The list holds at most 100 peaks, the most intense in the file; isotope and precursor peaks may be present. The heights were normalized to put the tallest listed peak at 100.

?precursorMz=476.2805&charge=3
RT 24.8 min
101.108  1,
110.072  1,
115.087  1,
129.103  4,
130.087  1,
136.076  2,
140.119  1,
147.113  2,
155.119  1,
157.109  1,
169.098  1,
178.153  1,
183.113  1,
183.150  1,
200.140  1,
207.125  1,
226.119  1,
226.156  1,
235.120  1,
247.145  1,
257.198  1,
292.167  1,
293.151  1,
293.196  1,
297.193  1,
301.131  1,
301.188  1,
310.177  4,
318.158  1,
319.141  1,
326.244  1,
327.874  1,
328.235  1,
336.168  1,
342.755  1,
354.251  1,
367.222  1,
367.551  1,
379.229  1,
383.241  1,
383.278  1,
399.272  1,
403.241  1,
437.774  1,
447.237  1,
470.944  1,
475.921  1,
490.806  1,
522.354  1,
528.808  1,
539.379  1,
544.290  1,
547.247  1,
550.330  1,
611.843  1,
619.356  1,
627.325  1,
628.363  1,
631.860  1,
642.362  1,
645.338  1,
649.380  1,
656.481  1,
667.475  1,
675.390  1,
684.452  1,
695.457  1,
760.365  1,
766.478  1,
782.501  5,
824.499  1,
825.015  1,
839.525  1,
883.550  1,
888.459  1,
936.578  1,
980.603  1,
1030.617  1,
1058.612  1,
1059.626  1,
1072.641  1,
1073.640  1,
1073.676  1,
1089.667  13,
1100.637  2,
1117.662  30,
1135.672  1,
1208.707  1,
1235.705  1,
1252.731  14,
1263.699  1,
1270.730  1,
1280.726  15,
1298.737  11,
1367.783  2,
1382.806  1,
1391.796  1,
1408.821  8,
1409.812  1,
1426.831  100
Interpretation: RLIRKDTPHYK
Probability correct: 90%
Also possible: nothing close
Formula: C64H107N21O16 | Matched intensity: 85% | Backbone bonds with an ion: 9 of 10 | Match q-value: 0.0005 | Protein match: Protein scribble homolog (SCRIB, Q14160) | Measured neutral mass: 1425.820 Da
Peak labels: 1426.831 [parent], 1117.662 [b9], 1280.726 [b10], 1252.731 [y10-H2O], 1089.667 [a9], 782.501 [b6], 129.103 [y1-H2O], 310.177 [y2], 147.113 [y1], 136.076 [imm Y], 1100.637 [b9-NH3], 130.087 [y1-NH3], 645.338 [y5], 883.550 [b7], 1263.699 [b10-NH3], 667.475 [b5], 292.167 [y2-H2O], 539.379 [b4], 447.237 [y3], 544.290 [y4], 1270.730 [y10], 550.330 [b9-H2O++], 888.459 [y7], 760.365 [y6], 110.072 [imm H], 383.241 [b6-NH3++], 490.806 [b8++], 336.168 [int. TPH], 522.354 [b4-NH3], 980.603 [b8], 631.860 [b10-H2O++], 627.325 [y5-H2O], 383.278 [b3], 293.151 [y2-NH3], 101.108 [imm K], 318.158 [int. TPH-H2O]

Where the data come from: The sample originates from Homo sapiens. The sample: strain: ECN90 beta-cell line; material: pancreatic beta cells; treatment: interferon-alpha; fraction: even HPLC fractions pool. Peptides analyzed as is, no protease digest. Instrument used: Q Exactive HF.